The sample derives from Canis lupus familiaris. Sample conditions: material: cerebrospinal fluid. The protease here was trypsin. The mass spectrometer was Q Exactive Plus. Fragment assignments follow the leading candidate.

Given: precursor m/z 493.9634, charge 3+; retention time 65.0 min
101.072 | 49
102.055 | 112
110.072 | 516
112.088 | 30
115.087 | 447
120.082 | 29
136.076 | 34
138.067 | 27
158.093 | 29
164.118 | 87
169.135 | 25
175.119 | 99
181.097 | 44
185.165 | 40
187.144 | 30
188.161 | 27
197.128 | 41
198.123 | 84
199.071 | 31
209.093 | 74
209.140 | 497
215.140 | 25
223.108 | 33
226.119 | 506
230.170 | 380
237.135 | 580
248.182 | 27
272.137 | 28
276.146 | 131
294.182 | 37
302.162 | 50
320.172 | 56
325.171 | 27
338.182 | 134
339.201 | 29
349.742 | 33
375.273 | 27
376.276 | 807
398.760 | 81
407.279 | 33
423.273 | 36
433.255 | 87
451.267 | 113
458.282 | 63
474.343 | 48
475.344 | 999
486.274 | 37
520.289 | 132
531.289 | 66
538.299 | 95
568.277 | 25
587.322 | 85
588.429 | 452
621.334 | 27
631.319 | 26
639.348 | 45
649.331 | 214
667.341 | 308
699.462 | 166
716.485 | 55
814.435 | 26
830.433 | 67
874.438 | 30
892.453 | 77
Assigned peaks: y1 = 376.28, y2 = 475.34, y3 = 588.43, y4 = 716.49, b2 = 237.14, b3 = 338.18, b4 = 451.27, b5 = 538.30, b6 = 667.34, b8 = 892.45, y4-NH3 = 699.46, y5-NH3^2+ = 398.76, b3-H2O = 320.17, b4-H2O = 433.26, b5-H2O = 520.29, b6-H2O = 649.33, b6-H2O^2+ = 325.17, b8-H2O = 874.44, a2 = 209.14, a4 = 423.27, a6 = 639.35, int. TL-CO = 187.14, int. TL-H2O = 197.13, int. PQ-CO = 198.12, int. TL = 215.14, int. PQ = 226.12, int. PQI = 339.20, immonium Q = 101.07, immonium E = 102.06, immonium H = 110.07, intact tag = 230.17
Sequences that fit:
1. HVTLSEPQIVK[TMT6plex] (prob. 0.99)
Mods: a TMT 6/10/11-plex tag on K11; Elemental formula: C64[13C]4H115N16[15N]O19; Share of listed intensity explained: 78%; Bonds covered: 9 of 10; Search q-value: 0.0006; Organism: Canis lupus; Measured neutral mass: 1478.868 Da; Order taken from the database: H1-V2